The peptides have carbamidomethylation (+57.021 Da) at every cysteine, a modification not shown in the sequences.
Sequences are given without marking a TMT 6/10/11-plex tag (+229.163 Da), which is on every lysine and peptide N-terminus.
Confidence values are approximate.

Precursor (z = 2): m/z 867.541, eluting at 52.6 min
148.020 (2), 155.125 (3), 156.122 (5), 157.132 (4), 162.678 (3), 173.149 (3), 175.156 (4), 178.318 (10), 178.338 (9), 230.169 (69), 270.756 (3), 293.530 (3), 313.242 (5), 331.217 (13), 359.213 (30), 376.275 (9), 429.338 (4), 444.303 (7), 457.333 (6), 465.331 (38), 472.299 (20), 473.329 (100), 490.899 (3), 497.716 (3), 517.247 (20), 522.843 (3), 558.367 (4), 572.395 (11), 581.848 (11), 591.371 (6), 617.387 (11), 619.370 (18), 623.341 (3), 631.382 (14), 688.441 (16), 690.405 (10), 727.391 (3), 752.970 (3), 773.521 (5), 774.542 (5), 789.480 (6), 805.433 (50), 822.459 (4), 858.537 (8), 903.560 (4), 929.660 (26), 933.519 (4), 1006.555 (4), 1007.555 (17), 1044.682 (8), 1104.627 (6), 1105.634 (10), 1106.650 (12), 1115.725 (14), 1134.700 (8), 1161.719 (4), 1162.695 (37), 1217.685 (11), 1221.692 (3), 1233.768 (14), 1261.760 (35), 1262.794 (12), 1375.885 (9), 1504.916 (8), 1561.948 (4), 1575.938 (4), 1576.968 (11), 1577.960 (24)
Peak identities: intact tag 230.169 | a1 331.217 | b1 359.213 | y1 376.275 | internal KV-CO 429.338 | a2 444.303 | internal KV 457.333 | y4++ 465.331 | b2 472.299 | y2 473.329 | y5++ 522.843 | y6++ 558.367 | y3 572.395 | b6++ 581.848 | a3 591.371 | b3 619.370 | b7++ 631.382 | y8++ 688.441 | b4 690.405 | b5 805.433 | parent-H2O++ 858.537 | y4 929.660 | y5 1044.682 | y6 1115.725 | a6 1134.700 | b6 1162.695 | a7 1233.768 | b7 1261.760 | y7 1262.794 | y8 1375.885
Call: ELFADKVPK (secure)
Molecular formula: C73[13C]12H139N14[15N]3O20; Calculated monoisotopic mass: 1733.0696 Da; Matched intensity: 71%; Bond coverage: 8 of 8; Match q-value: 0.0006; Measured neutral mass: 1733.067 Da; Order not shown by the fragments: none

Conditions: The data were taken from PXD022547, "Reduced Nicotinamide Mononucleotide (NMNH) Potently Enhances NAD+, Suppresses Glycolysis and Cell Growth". Species of origin: Homo sapiens. The sample: material: cultured cells. Enzymatic digestion was performed using trypsin. Instrument = Orbitrap Fusion Lumos; fragmentation = HCD.